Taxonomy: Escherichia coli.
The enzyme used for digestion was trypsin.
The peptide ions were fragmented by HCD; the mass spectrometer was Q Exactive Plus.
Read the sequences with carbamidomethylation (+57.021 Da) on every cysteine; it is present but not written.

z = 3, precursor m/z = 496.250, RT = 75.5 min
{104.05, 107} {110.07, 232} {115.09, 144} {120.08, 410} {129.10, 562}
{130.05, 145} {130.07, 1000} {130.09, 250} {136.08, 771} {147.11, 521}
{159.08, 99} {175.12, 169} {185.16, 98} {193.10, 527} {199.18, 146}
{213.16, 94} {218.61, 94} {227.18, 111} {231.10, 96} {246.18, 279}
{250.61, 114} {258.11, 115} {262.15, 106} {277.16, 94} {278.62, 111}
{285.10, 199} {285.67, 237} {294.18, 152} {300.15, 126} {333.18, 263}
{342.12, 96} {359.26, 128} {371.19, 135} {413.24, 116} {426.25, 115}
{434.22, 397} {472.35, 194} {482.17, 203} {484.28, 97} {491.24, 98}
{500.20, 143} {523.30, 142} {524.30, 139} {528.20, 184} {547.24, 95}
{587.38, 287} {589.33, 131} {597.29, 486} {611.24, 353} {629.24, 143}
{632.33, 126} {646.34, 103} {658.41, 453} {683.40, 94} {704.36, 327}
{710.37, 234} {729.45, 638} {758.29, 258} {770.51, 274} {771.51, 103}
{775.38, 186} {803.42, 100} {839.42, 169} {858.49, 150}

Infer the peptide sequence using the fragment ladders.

For the precursor at m/z 496.250 in charge state 3+, the neutral mass is 1485.728 Da.

y series, read from the C-terminus, beginning at water plus a proton (19.018):
y1 147.11: +128.09 = K
y2 246.18: +99.07 = V
y3 359.26: +113.08 = L/I
y4 472.35: +113.09 = L/I
y5 587.38: +115.03 = D
y6 658.41: +71.03 = A
y7 729.45: +71.04 = A
y8 858.49: +129.04 = E
What is left from the last y ion to MH+: 628.25 = residues not identified by this step

b ladder, starting at 1.007 for a proton, read from the N-terminus:
b2 285.10: +284.09 = a gap, perhaps H + M(+15.99)
b3 342.12: +57.02 = G
b4 528.20: +186.08 = W
b5 629.24: +101.04 = T
b6 758.29: +129.05 = E

That gives [gap 284.09]GWTEAADLLVK; these steps do not settle the rest. Mass does not tell L from I, so L stands for either.

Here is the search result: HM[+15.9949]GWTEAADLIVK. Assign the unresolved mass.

The gap of 284.09 is HM[+15.9949], calculated 284.094.
Its calculated mass is 1485.729 Da, and the precursor gives 1485.728.

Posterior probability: 99%
Ions assigned:
729.45  y7+
129.10  y1-H2O+
147.11  y1+
658.41  y6+
611.24  b5-H2O+
587.38  y5+
246.18  y2+
758.29  b6+
130.09  y1-NH3+
110.07  immonium H
285.10  b2+
472.35  y4+
528.20  b4+
858.49  y8+
629.24  b5+
371.19  int AADL
359.26  y3+
300.15  int ADL
413.24  int ADLI
258.11  int AAD
104.05  immonium M
342.12  b3+